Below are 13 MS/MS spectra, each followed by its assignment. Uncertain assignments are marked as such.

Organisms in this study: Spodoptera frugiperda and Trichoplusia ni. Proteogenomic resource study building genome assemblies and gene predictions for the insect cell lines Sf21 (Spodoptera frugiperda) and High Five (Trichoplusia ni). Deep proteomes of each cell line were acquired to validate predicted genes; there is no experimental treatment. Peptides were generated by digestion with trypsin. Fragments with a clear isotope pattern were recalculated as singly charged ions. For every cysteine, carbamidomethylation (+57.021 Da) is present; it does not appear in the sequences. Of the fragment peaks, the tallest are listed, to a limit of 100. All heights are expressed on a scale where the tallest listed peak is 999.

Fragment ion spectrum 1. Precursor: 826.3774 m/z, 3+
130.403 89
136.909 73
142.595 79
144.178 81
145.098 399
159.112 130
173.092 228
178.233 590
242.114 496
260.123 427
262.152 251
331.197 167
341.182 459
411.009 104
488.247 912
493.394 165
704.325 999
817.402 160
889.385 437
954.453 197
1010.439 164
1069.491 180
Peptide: TASVVNQSYNSEQDHISEPESR (confidence 90%)
Intensity explained: 78% | Protein: Pericentriolar material 1 protein C-terminal domain-containing protein (LOC113508391, A0A7E5X459) | Position in protein: 968-989 | Taxon: Trichoplusia ni
Matched peaks: 262.152 y2 +SR | 488.247 y4 +PE | 704.325 y6 +SE | 817.402 y7 +I | 954.453 y8 +H | 1069.491 y9 +D | 889.385 y15^2 | 1010.439 y17^2 +NQ | 173.092 b2 +TA | 260.123 b3 +S | 242.114 b3-18 | 341.182 b4-18 | 145.098 a2

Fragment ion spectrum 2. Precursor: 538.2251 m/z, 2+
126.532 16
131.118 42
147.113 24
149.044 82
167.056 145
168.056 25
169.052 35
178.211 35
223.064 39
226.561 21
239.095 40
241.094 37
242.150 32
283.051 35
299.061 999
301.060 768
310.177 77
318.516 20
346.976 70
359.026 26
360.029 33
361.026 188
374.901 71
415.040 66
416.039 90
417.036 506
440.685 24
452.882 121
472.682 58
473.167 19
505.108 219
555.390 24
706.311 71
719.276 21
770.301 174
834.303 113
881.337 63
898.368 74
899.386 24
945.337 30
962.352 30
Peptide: IQDM[Oxidation]M[Oxidation]DYK (confidence 90%)
Intensity explained: 14%
Matched peaks: 147.113 y1 +K | 310.177 y2 +Y | 719.276 y5 +M[Oxidation]M[Oxidation]D | 834.303 y6 +D | 962.352 y7 +Q | 242.150 b2 +IQ | 770.301 y6-64 | 898.368 y7-64 | 945.337 y7-17 | 472.682 y7-18^2 | 473.167 y7-17^2

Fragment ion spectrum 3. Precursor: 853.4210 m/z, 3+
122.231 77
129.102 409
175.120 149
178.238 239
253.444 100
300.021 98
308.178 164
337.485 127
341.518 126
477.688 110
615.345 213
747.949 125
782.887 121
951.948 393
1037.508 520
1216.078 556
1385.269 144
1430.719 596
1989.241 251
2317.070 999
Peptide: KLDEGLLDEDASNIESVDHFRR (confidence 60%)
Matched peaks: 175.120 y1 +R | 615.345 y4 +HFR | 308.178 y4^2 | 1430.719 y12 | 951.948 y16^2 | 2317.070 y20

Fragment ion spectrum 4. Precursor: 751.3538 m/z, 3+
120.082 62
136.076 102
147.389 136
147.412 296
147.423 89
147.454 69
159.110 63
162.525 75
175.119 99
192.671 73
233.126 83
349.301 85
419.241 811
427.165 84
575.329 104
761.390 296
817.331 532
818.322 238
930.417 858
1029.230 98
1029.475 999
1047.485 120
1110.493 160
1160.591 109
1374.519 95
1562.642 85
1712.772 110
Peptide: ERETEGDLVLSDM[Oxidation]GEGVPFR (confidence 90%)
Intensity explained: 66%
Matched peaks: 175.119 y1 +R | 419.241 y3 +PF | 575.329 y5 +GV | 761.390 y7 +GE | 1110.493 y10 +SDM[Oxidation] | 817.331 b7 | 930.417 b8 +L | 1029.475 b9 +V | 120.082 imm F

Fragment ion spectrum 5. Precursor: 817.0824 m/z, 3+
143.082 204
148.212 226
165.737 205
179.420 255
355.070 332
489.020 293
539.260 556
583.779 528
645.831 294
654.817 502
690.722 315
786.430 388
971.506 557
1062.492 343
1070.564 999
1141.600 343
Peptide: NQHVQTAASSAAAAAVNAQIANANR (confidence 60%)
Matched peaks: 786.430 y7 | 971.506 y9 +NA | 1070.564 y10 +V | 1141.600 y11 +A | 583.779 b12^2 | 654.817 b14^2 +AA | 539.260 b11-18^2 | 143.082 AA internal

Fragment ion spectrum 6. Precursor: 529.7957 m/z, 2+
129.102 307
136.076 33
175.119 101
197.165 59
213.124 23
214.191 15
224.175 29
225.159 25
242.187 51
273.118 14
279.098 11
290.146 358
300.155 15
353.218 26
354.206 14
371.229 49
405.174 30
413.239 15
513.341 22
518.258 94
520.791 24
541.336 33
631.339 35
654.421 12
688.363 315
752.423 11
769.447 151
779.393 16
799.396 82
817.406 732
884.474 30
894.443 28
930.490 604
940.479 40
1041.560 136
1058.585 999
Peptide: KLEGILDDR (confidence 99%)
Intensity explained: 86% | Protein: Atlastin-like isoform X1 (LOC113501762, A0A7E5WDP5) | Position in protein: 650-658 | Taxon: Trichoplusia ni
Matched peaks: 175.119 y1 +R | 290.146 y2 +D | 405.174 y3 +D | 518.258 y4 +L | 631.339 y5 +I | 688.363 y6 +G | 817.406 y7 +E | 930.490 y8 +L | 242.187 b2 +KL | 371.229 b3 +E | 541.336 b5 +GI | 654.421 b6 +L | 769.447 b7 +D | 884.474 b8 +D | 273.118 y2-17 | 799.396 y7-18 | 224.175 b2-18 | 225.159 b2-17 | 353.218 b3-18 | 354.206 b3-17 | 752.423 b7-17 | 214.191 a2 | 513.341 a5 | 520.791 precursor-18^2 | 1058.585 precursor | 300.155 LEG internal | 413.239 LEGI internal

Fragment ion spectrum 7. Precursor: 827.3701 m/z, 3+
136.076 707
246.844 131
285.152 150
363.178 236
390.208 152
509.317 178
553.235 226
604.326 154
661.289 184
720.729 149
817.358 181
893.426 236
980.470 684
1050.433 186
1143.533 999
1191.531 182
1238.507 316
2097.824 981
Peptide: HDNSVYTSNYGVYSSSDITSQR (confidence 90%)
Intensity explained: 58% | Protein: Protein lingerer-like (LOC113503108, A0A7E5WKS7) | Position in protein: 312-333 | Taxon: Trichoplusia ni
Matched peaks: 390.208 y3 +SQR | 893.426 y8 | 980.470 y9 +S | 1143.533 y10 +Y | 553.235 b5 | 817.358 b7 +YT | 1238.507 b11 | 136.076 imm Y

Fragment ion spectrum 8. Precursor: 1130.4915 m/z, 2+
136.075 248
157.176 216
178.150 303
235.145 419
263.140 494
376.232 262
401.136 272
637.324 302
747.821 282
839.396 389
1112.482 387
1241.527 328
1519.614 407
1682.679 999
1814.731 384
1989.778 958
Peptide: VYIAMYDYEASDSDEVSFR (confidence 90%)
Intensity explained: 60% | Protein: LIM and SH3 domain protein Lasp (LOC113500321, A0A7E5W8R7) | Position in protein: 366-384 | Taxon: Trichoplusia ni
Matched peaks: 637.324 y5 | 839.396 y7 +SD | 1112.482 y10 +ASD | 1241.527 y11 +E | 1519.614 y13 +DY | 1682.679 y14 +Y | 263.140 b2 +VY | 235.145 a2 | 136.075 imm Y

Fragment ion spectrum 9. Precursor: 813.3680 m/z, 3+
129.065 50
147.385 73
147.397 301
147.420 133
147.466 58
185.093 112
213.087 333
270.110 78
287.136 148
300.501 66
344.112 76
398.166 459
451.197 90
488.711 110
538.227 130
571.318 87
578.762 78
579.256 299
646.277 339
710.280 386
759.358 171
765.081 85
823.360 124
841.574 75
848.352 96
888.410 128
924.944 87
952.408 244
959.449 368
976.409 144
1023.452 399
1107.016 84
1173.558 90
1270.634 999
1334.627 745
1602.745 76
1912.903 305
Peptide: GAPDGQPDTHQPTIAEIGDSM[Oxidation]ER (confidence 99%)
Intensity explained: 79%
Matched peaks: 451.197 y3 +M[Oxidation]ER | 538.227 y4 +S | 710.280 y6 +GD | 823.360 y7 +I | 952.408 y8 +E | 1023.452 y9 +A | 1334.627 y12 +PTI | 1912.903 y17 | 129.065 b2 +GA | 398.166 b5 +PDG | 976.409 b10 | 488.711 b10^2 | 287.136 y2-17 | 646.277 y6-64 | 888.410 y8-64 | 959.449 y9-64 | 1270.634 y12-64 | 185.093 PD-28 internal | 213.087 PD internal | 270.110 PDG internal | 579.256 PDTHQ internal

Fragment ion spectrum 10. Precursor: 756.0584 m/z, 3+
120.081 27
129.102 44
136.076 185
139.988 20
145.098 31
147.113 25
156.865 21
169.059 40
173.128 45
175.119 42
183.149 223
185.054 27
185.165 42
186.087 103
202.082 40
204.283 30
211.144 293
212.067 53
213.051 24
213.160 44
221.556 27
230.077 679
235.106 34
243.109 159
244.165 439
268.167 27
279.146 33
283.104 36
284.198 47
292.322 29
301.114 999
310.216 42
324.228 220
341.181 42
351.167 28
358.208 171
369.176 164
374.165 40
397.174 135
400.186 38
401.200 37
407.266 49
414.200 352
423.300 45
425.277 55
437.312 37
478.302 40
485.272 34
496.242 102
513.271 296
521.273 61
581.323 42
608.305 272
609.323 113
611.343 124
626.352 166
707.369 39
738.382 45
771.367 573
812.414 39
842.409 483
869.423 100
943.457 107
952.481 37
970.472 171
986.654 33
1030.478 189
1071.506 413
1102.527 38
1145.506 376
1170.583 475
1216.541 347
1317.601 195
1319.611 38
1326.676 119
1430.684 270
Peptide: DNALVLPILTADSTAYSYNPK (confidence 99%)
Intensity explained: 76% | Protein: Dolichyl-diphosphooligosaccharide--protein glycosyltransferase 48 kDa subunit (LOC113504454, A0A7E5WQV8) | Position in protein: 182-202 | Taxon: Trichoplusia ni
Matched peaks: 147.113 y1 +K | 244.165 y2 +P | 358.208 y3 +N | 521.273 y4 +Y | 608.305 y5 +S | 771.367 y6 +Y | 842.409 y7 +A | 943.457 y8 +T | 1030.478 y9 +S | 1145.506 y10 +D | 1216.541 y11 +A | 1317.601 y12 +T | 1430.684 y13 +L | 230.077 b2 +DN | 301.114 b3 +A | 414.200 b4 +L | 513.271 b5 +V | 626.352 b6 +L | 129.102 y1-18 | 341.181 y3-17 | 212.067 b2-18 | 213.051 b2-17 | 283.104 b3-18 | 397.174 b4-17 | 496.242 b5-17 | 609.323 b6-17 | 202.082 a2 | 485.272 a5 | 183.149 LP-28 internal | 185.165 LV-28 internal | 186.087 NA internal | 211.144 LP internal | 213.160 LV internal | 235.106 AY internal | 284.198 ALV internal | 324.228 LPI internal | 401.200 LTAD internal | 423.300 LVLP internal | 425.277 PILT internal | 437.312 LPIL internal | 611.343 PILTAD internal | 136.076 imm Y

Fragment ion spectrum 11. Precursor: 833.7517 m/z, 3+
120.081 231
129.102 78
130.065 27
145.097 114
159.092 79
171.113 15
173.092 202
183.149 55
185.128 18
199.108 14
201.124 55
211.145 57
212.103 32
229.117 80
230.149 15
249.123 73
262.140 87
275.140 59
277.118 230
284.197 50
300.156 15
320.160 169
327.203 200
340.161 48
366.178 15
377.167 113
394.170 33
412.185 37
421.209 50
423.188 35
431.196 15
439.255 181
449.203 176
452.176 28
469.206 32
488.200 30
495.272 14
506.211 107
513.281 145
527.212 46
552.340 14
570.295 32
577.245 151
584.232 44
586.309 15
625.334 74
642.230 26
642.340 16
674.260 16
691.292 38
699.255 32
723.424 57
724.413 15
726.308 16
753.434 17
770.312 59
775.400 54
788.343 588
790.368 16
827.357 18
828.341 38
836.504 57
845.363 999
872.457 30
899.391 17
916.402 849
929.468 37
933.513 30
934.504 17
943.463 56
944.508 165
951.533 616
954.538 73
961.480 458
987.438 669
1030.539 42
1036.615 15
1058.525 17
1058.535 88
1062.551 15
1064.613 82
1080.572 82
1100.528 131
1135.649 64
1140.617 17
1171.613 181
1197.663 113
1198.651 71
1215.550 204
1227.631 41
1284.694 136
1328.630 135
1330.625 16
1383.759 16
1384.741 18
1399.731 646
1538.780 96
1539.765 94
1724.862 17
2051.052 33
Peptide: TAFEPTKWPILDIAAGPNAEDDK (confidence 99%)
Intensity explained: 79% | Protein: La-related protein 1-like (LOC113508673, A0A7E5X2W4) | Position in protein: 534-556 | Taxon: Trichoplusia ni
Matched peaks: 262.140 y2 +DK | 377.167 y3 +D | 506.211 y4 +E | 577.245 y5 +A | 691.292 y6 +N | 788.343 y7 +P | 845.363 y8 +G | 423.188 y8^2 | 916.402 y9 +A | 987.438 y10 +A | 1100.528 y11 +I | 1215.550 y12 +D | 1328.630 y13 +L | 1538.780 y15 +PI | 1724.862 y16 +W | 2051.052 y19 +PTK | 173.092 b2 +TA | 320.160 b3 +F | 449.203 b4 +E | 775.400 b7 +PTK | 961.480 b8 +W | 1058.535 b9 +P | 1171.613 b10 +I | 586.309 b10^2 | 1284.694 b11 +L | 1399.731 b12 +D | 129.102 y1-18 | 488.200 y4-18 | 674.260 y6-17 | 827.357 y8-18 | 828.341 y8-17 | 431.196 b4-18 | 943.463 b8-18 | 145.097 a2 | 421.209 a4 | 1030.539 a9 | 171.113 PT-28 internal | 183.149 PI-28 internal | 185.128 IA internal | 199.108 PT internal | 201.124 LD-28 internal | 211.145 PI internal | 212.103 PN internal | 229.117 LD internal | 230.149 TK internal | 249.123 FE-28 internal | 277.118 FE internal | 300.156 DIA internal | 327.203 PTK internal | 340.161 AGPN internal | 412.185 PNAE internal | 439.255 PILD internal | 513.281 PTKW internal | 527.212 PNAED internal | 552.340 PILDI internal | 723.424 PTKWPI internal | 120.081 imm F | 159.092 imm W

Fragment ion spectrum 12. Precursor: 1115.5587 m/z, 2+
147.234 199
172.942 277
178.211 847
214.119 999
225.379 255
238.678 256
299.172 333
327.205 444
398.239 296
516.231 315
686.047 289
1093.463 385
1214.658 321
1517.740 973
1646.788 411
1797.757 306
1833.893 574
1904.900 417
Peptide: VNIAWESESVPNIASISGGSGR (confidence 90%)
Intensity explained: 48% | Protein: Nuclear pore membrane glycoprotein 210 (LOC113491631, A0A7E5V897) | Position in protein: 827-848 | Taxon: Trichoplusia ni
Matched peaks: 1214.658 y13 | 1517.740 y16 +SES | 1646.788 y17 +E | 214.119 b2 +VN | 327.205 b3 +I | 398.239 b4 +A | 299.172 NIA internal

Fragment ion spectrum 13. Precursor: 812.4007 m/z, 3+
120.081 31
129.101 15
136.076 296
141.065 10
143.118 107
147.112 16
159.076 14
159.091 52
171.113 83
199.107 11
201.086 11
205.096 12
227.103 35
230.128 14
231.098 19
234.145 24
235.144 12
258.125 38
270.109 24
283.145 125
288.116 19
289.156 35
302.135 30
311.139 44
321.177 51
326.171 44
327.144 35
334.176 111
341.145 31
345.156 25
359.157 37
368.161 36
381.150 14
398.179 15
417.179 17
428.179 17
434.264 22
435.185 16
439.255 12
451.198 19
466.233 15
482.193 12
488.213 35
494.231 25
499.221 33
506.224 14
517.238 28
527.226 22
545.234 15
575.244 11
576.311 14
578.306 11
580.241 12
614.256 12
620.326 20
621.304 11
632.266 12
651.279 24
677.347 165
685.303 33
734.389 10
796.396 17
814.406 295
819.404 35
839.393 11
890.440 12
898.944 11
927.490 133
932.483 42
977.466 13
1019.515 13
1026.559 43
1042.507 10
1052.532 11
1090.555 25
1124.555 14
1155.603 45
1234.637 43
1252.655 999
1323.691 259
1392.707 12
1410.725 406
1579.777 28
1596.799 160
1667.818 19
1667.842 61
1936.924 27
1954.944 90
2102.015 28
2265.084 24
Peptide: AVYFGTEAWSAPEVIHGGEISSK (confidence 99%)
Intensity explained: 87% | Protein: Lymphokine-activated killer T-cell-originated protein kinase (LOC113508814, A0A7E5X5J1) | Position in protein: 195-217 | Taxon: Trichoplusia ni
Matched peaks: 147.112 y1 +K | 234.145 y2 +S | 321.177 y3 +S | 434.264 y4 +I | 620.326 y6 +GE | 677.347 y7 +G | 814.406 y8 +H | 927.490 y9 +I | 1026.559 y10 +V | 1155.603 y11 +E | 578.306 y11^2 | 1252.655 y12 +P | 1323.691 y13 +A | 1410.725 y14 +S | 1596.799 y15 +W | 1667.842 y16 +A | 898.944 y17^2 +E | 1954.944 y19 +GT | 2102.015 y20 +F | 2265.084 y21 +Y | 171.113 b2 +AV | 334.176 b3 +Y | 839.393 b8 | 129.101 y1-18 | 796.396 y8-18 | 1234.637 y12-18 | 1392.707 y14-18 | 1579.777 y15-17 | 890.440 y17-17^2 | 1042.507 y20-18^2 | 621.304 b6-18 | 143.118 a2 | 141.065 GT-18 internal | 159.076 GT internal | 199.107 PE-28 internal | 201.086 EA internal | 205.096 FG internal | 227.103 PE internal | 230.128 AW-28 internal | 231.098 TE internal | 258.125 AW internal | 283.145 YF-28 internal | 302.135 TEA internal | 311.139 YF internal | 326.171 PEV internal | 327.144 AWS-18 internal | 345.156 AWS internal | 359.157 GTEA internal | 368.161 YFG internal | 381.150 HGGE internal | 435.185 FGTE internal | 439.255 PEVI internal | 488.213 TEAW internal | 576.311 PEVIH internal | 120.081 imm F | 136.076 imm Y | 159.091 imm W